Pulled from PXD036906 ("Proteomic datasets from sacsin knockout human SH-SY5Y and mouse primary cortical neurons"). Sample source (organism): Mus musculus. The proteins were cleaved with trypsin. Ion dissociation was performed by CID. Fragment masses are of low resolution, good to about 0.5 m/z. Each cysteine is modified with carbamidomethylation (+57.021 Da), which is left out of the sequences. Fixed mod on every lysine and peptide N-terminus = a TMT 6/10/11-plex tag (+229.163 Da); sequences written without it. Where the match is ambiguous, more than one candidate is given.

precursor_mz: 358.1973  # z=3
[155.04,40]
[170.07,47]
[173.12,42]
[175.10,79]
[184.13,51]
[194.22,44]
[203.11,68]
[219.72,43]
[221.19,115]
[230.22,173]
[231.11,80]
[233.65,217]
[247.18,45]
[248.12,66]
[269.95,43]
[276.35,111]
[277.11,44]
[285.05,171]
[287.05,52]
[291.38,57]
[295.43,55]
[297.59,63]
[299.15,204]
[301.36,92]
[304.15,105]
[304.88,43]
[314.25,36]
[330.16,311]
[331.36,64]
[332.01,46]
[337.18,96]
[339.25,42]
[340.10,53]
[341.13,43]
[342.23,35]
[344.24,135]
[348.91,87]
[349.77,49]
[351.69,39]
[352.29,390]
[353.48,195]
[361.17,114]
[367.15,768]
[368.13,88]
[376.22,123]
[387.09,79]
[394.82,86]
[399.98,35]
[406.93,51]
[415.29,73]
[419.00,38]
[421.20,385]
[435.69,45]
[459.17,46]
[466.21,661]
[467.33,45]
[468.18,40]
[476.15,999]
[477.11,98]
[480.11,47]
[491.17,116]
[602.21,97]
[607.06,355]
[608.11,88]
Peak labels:
y_1+ 175.10
y_3+ 361.17
y_4+ 476.15
y_5++ 304.15
b_1+ 367.15
b_2+ 466.21
b_2++ 233.65
b_3++ 299.15
parent-H2O+++ 352.29
b_1+ isotope 368.13
b_2+ isotope 467.33
y_4+ isotope 477.11
Call: HVMDSVR
P(correct): 0.98
Mods: only the fixed ones; Calculated monoisotopic mass: 1071.5698 Da; Share of listed intensity explained: 46%; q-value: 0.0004; From protein: Tetratricopeptide repeat protein 5 (Ttc5, Q99LG4); Location: 160-166; Measured neutral mass: 1071.570 Da; Stretches of unproven order: S5-V6